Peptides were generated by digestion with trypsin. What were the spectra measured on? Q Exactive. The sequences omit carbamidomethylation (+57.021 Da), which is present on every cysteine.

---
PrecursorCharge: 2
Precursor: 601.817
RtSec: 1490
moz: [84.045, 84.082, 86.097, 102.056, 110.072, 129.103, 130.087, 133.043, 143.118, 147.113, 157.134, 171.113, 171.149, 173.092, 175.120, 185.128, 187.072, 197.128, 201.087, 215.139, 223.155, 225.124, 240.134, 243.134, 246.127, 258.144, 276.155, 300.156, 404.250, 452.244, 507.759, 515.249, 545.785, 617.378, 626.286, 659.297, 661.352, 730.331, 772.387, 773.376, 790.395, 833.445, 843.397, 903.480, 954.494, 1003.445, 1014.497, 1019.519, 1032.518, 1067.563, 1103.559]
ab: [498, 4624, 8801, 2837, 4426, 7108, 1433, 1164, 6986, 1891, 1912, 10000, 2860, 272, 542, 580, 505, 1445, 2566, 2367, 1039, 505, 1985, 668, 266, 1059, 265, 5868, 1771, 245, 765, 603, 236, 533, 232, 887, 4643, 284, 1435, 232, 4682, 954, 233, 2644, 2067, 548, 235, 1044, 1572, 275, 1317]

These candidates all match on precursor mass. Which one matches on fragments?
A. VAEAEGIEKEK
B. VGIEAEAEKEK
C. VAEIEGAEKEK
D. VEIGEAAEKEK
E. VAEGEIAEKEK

C
In terms of matched b and y ions, the counts are 9 for A, 4 for B, 11 for C, 4 for D and 9 for E.

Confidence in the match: firm, 99%
Peak identities: E-H2O immonium (84.045), K-NH3 immonium (84.082), L/I immonium (86.097), E immonium (102.056), y1-H2O (129.103), y1-NH3 (130.087), a2 (143.118), y1 (147.113), b2 (171.113), AE-CO internal (173.092), EG internal (187.072), AE internal (201.087), EI-CO internal (215.139), EI-H2O internal (225.124), EI internal (243.134), y2-H2O (258.144), y2 (276.155), b3 (300.156), y3 (404.250), y8^2+ (452.244), y9-H2O^2+ (507.759), y6 (661.352), y7-H2O (772.387), y7 (790.395), y8 (903.480), y9 (1032.518), y10 (1103.559)